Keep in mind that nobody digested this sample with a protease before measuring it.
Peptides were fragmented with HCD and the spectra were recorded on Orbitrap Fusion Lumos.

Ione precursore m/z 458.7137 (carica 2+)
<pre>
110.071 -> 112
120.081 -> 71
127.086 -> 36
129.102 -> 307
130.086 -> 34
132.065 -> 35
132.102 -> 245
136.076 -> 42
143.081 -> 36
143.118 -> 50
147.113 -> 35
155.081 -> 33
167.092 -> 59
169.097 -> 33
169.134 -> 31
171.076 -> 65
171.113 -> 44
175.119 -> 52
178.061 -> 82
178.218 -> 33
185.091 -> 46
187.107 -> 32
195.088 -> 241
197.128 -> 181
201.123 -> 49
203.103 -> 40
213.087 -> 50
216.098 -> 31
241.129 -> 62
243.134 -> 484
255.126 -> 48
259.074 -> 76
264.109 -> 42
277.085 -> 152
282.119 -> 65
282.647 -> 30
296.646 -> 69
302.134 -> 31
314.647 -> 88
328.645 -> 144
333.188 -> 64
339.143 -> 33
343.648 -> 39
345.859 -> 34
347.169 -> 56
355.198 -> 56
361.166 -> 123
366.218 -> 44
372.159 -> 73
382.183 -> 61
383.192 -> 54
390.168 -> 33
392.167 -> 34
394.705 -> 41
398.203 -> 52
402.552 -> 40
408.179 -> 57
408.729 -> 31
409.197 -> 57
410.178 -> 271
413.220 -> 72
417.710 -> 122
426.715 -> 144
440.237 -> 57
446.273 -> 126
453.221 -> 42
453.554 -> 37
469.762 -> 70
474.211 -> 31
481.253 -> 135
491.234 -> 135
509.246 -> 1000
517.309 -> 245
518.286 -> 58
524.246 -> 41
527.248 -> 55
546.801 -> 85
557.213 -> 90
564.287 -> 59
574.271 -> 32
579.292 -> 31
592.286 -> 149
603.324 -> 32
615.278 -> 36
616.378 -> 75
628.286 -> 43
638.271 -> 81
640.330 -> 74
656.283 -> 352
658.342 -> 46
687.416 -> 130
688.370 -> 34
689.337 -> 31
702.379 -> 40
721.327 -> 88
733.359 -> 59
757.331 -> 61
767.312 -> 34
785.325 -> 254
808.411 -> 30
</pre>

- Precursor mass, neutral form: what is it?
  Result 915.413 Da; calc: (m/z − 1.00728) × 2.

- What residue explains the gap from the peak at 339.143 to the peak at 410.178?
  The distance between the peaks is 71.035, which fits the residue mass of alanine (A), 71.037.

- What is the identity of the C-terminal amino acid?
  Leucine or isoleucine, L/I.

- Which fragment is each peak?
    110.07 immonium H
  132.10 y1
  143.12 int. AV-CO
  167.09 a2
  171.11 int. AV
  195.09 b2
  216.10 int. SGA
  243.13 y2-H2O
  255.13 b6(2+)
  259.07 int. M[Oxidation]E-H2O
  264.11 b3-H2O
  277.09 int. M[Oxidation]E
  282.12 b3
  328.65 b7(2+)
  339.14 b4
  382.18 a5
  390.17 y3-H2O
  392.17 b5-H2O
  408.18 y3
  410.18 b5
  426.72 parent-CH4SO(2+)
  481.25 a6
  491.23 b6-H2O
  509.25 b6
  592.29 b7-CH4SO
  628.29 a7
  638.27 b7-H2O
  656.28 b7
  658.34 y7-CH4SO
  721.33 b8-CH4SO
  757.33 a8
  767.31 b8-H2O
  785.33 b8

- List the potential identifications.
  GHSGAVM[Oxidation]EL
Match confidence: high

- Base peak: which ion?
  The ion b6 gives the peak at m/z 509.246; it corresponds to the first 6 residues (GHSGAV), charge 1+.

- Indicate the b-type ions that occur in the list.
  b2, b3, b4, b5, b6, b7 and b8.